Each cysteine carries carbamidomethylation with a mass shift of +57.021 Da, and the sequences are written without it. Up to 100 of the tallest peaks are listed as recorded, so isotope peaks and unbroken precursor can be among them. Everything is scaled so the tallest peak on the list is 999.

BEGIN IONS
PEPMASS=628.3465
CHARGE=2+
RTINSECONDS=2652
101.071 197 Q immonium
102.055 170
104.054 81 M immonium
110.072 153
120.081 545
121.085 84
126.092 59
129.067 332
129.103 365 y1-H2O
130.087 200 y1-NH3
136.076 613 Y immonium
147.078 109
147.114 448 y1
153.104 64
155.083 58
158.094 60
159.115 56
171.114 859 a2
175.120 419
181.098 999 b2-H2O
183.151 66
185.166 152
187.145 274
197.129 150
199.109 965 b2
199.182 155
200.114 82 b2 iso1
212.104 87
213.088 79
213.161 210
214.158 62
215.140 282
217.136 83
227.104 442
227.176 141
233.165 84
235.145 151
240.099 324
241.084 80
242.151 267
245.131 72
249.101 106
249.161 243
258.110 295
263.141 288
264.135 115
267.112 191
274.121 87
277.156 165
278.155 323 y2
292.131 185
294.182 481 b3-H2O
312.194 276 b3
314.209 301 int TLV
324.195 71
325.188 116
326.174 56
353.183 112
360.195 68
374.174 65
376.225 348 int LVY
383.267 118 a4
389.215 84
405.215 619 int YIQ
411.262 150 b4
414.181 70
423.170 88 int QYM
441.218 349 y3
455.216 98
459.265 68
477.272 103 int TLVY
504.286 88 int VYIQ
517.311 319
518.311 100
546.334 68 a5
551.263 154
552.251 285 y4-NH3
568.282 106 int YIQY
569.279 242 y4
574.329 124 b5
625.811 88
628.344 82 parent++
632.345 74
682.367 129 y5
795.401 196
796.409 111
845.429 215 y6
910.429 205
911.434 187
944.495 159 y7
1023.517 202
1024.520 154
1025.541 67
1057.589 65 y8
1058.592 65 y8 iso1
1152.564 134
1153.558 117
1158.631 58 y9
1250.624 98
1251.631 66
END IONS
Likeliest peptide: PTLVYIQYMK (secure)
Calculated mass: 1254.6682 Da | Precursor mass error: +8.1 ppm | Share of listed intensity explained: 49% | Backbone bonds with an ion: 9 of 9 | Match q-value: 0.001 | Source protein: Cleavage stimulation factor subunit 3 (CSTF3, Q12996) | Position in protein: 374-383 | Organism: Homo sapiens | Measured neutral mass: 1254.678 Da

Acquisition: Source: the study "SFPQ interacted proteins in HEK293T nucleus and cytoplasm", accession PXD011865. Species: Homo sapiens. Recorded for this sample: strain: HEK293T; material: cytoplasmic fraction; extract: anti-SFPQ immunoprecipitation. The digestion used trypsin. These are HCD spectra acquired on LTQ Orbitrap Elite.